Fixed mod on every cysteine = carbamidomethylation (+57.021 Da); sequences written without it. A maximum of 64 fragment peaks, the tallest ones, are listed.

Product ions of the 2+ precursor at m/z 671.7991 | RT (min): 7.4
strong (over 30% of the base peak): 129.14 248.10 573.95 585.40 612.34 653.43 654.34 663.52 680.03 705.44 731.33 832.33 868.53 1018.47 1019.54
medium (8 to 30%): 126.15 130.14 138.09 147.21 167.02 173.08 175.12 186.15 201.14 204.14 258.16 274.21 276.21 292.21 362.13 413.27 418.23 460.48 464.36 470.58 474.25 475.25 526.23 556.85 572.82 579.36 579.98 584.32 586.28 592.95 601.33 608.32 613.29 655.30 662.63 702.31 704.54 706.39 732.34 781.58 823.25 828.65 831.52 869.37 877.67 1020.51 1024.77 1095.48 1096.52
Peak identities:
y1+: 147.21
y4+: 474.25
y6+: 731.33
y7+: 868.53
b3+: 362.13
b4+: 475.25
b5+: 612.34
y1-H2O+: 129.14
b2+ or y2+: 248.10
b9+ or y9+: 1095.48
b5+ 13C: 613.29
y6+ 13C: 732.34
Best hit: SCNLHPCPETK
Certainty: 0.99
Lower-ranked matches: nothing close
Molecular formula: C54H87N17O19S2
Theoretical neutral mass: 1341.5806 Da
Mass error: +2.3 ppm
Share of listed intensity explained: 24%
Cleavages seen: 5 of 10
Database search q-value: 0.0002
Protein match: Papilin (PAPLN, O95428)
Position in protein: 354-364
Organism: Homo sapiens
Neutral mass: 1341.584 Da

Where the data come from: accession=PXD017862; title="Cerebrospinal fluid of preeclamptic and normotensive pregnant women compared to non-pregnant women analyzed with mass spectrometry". organism=Homo sapiens. Experimental condition: material: cerebrospinal fluid. Protein cleavage by trypsin. Which instrument? Orbitrap Fusion Lumos. The fragment scans are low resolution (about ±0.5 m/z).